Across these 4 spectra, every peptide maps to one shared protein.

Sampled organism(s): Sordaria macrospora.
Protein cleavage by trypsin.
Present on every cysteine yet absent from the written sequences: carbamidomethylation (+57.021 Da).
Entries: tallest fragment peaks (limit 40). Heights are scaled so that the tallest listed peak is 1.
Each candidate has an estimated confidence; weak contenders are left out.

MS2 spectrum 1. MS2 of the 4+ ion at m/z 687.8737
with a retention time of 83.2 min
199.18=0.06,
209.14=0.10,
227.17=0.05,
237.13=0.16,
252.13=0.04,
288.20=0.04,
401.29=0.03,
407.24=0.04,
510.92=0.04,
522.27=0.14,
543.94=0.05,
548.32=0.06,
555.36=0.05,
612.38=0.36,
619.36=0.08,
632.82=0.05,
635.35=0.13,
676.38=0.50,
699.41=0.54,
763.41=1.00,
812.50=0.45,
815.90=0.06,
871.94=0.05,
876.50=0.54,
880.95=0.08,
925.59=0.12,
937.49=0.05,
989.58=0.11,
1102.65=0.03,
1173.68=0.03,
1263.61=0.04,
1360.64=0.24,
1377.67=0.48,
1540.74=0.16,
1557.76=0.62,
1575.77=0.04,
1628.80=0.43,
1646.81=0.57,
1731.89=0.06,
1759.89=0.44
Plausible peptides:
  HVGLDIQGKDEANPTALLLSGAM[+15.9949]LLR, probability 99%
What each peak is: 288.20 y2; 401.29 y3; 548.32 y4; 619.36 y5; 676.38 y6; 876.50 y8; 989.58 y9; 1102.65 y10; 237.13 b2; 407.24 b4; 522.27 b5; 635.35 b6; 763.41 b7; 1377.67 b13; 1575.77 b15; 1646.81 b16; 1759.89 b17; 555.36 y5-64; 612.38 y6-64; 699.41 y7-64; 812.50 y8-64; 1360.64 b13-17; 1557.76 b15-18; 1628.80 b16-18; 871.94 b17-17^2; 209.14 a2; 1731.89 a17; 199.18 int LL-28; 227.17 int LL

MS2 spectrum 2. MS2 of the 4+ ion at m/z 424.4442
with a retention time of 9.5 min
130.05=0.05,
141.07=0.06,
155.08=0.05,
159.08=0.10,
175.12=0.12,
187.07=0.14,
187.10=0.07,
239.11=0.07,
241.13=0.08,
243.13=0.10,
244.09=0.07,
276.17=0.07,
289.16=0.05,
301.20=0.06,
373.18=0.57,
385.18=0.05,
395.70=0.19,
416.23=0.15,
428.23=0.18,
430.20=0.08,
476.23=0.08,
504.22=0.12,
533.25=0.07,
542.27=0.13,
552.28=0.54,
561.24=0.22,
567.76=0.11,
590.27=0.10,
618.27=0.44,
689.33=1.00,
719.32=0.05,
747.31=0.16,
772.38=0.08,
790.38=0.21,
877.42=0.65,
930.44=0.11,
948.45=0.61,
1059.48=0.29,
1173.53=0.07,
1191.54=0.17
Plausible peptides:
  TRDMGGEASTHEFTR, probability 98%
What each peak is: 175.12 y1; 276.17 y2; 552.28 y4; 689.33 y5; 790.38 y6; 395.70 y6^2; 877.42 y7; 948.45 y8; 567.76 y10^2; 1191.54 y11; 373.18 b3; 187.10 b3^2; 504.22 b4; 561.24 b5; 618.27 b6; 747.31 b7; 772.38 y6-18; 430.20 y7-18^2; 930.44 y8-18; 1059.48 y9-18; 1173.53 y11-18; 241.13 b2-17; 476.23 a4; 533.25 a5; 590.27 a6; 719.32 a7; 141.07 int AS-18; 159.08 int AS; 187.07 int GE; 239.11 int TH; 244.09 int GGE

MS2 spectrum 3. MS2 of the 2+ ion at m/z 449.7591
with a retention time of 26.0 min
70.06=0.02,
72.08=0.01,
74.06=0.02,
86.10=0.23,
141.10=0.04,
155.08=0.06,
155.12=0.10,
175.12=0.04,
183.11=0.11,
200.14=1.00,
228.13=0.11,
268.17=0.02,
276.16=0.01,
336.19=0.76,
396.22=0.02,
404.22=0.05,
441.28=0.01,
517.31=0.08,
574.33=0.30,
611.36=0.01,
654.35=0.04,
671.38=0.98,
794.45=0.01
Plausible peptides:
  NIPGLQTR, probability 99%
What each peak is: 175.12 y1; 276.16 y2; 404.22 y3; 517.31 y4; 574.33 y5; 671.38 y6; 336.19 y6^2; 228.13 b2; 654.35 y6-17; 200.14 a2; 155.08 int PG; 268.17 int IPG; 396.22 int PGLQ; 74.06 imm(T); 86.10 imm(L/I)

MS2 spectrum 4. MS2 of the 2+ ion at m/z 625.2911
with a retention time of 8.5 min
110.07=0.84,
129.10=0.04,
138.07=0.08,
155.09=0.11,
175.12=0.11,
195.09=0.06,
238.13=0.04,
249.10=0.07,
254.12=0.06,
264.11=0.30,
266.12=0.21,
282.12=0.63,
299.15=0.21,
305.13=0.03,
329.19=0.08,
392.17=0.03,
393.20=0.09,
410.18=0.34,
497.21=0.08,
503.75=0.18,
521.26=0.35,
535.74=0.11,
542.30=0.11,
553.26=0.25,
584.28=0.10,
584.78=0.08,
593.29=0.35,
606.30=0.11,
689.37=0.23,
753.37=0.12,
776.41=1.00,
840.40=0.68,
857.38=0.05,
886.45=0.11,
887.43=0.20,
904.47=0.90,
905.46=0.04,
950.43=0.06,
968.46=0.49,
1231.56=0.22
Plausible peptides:
  SGHQSFNVAM[+15.9949]R, probability 99%
What each peak is: 175.12 y1; 393.20 y3; 606.30 y5; 753.37 y6; 840.40 y7; 968.46 y8; 553.26 y9^2; 282.12 b3; 410.18 b4; 497.21 b5; 857.38 b8; 329.19 y3-64; 542.30 y5-64; 689.37 y6-64; 776.41 y7-64; 904.47 y8-64; 521.26 y9-64^2; 264.11 b3-18; 392.17 b4-18; 254.12 a3; 593.29 precursor-64^2; 195.09 int GH; 238.13 int HQ-28; 266.12 int HQ; 110.07 imm(H)

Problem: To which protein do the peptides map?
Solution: Isocitrate dehydrogenase [NAD] subunit 1, mitochondrial (SMACR_01458, A0A8S8ZN47).

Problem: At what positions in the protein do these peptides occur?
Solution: SGHQSFNVAMR (124-134), NIPGLQTR (148-155), HVGLDIQGKDEANPTALLLSGAMLLR (310-335), TRDMGGEASTHEFTR (361-375).

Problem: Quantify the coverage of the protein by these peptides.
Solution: Sequence coverage: 60/385 residues, 16%.